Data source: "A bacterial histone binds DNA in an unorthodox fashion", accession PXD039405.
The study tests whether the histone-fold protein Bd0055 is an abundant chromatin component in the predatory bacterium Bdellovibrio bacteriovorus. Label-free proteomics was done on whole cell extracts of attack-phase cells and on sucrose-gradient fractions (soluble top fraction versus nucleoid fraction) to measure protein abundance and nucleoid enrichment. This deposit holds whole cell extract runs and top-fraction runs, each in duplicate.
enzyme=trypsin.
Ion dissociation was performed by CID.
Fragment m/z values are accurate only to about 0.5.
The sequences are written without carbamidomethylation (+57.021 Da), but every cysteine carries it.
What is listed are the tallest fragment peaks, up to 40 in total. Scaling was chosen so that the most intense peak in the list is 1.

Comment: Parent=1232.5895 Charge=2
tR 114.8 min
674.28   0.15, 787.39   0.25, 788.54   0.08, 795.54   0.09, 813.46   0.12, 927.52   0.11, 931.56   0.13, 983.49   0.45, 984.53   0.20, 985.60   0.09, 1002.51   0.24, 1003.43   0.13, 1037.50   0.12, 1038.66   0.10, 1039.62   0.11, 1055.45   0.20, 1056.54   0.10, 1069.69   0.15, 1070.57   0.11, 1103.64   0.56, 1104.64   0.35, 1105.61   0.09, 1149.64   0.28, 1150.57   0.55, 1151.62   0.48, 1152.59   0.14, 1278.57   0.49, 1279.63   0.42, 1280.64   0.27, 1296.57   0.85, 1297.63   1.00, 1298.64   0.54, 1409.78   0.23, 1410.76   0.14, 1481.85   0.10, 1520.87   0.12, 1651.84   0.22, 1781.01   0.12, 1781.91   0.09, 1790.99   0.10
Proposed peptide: EVVDLQENQIEPSPVLGNEHAM[Oxidation]
P(correct): 98%
Modifications: oxidation on M22
Share of listed intensity explained: 58%
Protein: Response regulator (B9G79_02140, A0A1Z3N4Y8)
Measured neutral mass: 2463.164 Da
Termini: one end was not made by the enzyme
Assigned peaks: b11 = 1297.63, y12 = 1296.57, b11 isotope = 1298.64, y9 = 983.49, y11-H2O = 1149.64, y7 = 787.39, y18-H2O^2+ = 1002.51, y13 = 1409.78, y15 = 1651.84, y9 isotope = 984.53, b9 = 1055.45, y6 = 674.28, y13 isotope = 1410.76, y16 = 1781.01, b9-H2O = 1037.50, b7 = 813.46, b8 = 927.52, b13 = 1481.85, b16 = 1790.99, b9 isotope = 1056.54, b9-H2O isotope = 1038.66, b7-H2O = 795.54, y16 isotope = 1781.91, y7 isotope = 788.54